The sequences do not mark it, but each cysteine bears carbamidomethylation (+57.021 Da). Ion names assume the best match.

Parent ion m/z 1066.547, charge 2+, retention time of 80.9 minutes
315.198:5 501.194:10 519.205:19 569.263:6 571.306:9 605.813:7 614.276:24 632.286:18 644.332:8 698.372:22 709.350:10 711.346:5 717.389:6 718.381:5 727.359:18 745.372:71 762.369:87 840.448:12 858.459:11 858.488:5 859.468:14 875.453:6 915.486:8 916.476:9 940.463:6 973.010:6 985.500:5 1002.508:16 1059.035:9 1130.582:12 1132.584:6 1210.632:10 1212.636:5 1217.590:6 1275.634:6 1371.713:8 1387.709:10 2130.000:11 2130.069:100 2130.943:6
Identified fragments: 501.194 b6-H2O+, 519.205 b6+, 614.276 b7-H2O+, 632.286 b7+, 698.372 y6-CH4SO+, 727.359 b8-H2O+, 745.372 b8+, 762.369 y6+, 840.448 b9-H2O+, 858.459 b9+, 875.453 y7+, 915.486 b10+, 1002.508 b11+, 1130.582 y10+, 1210.632 y12-CH4SO+, 1217.590 y11+, 1387.709 y13+
What it could be:
1) TSSGADLLIGSPSAIPEEM[Oxidation]LK (good, 90%)
Modifications: oxidation on M19; Species: Schizosaccharomyces pombe; Neutral mass: 2131.079 Da; Order taken from the database: T1-D6, P12-A14, P16-K21

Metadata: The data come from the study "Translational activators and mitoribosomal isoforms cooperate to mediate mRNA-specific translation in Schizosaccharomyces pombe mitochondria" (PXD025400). Organism of origin: Schizosaccharomyces pombe 927. Experimental condition: material: mitochondria; extract: anti-cMyc immunoprecipitate. The digesting enzyme was trypsin. Spectra were acquired on timsTOF Pro.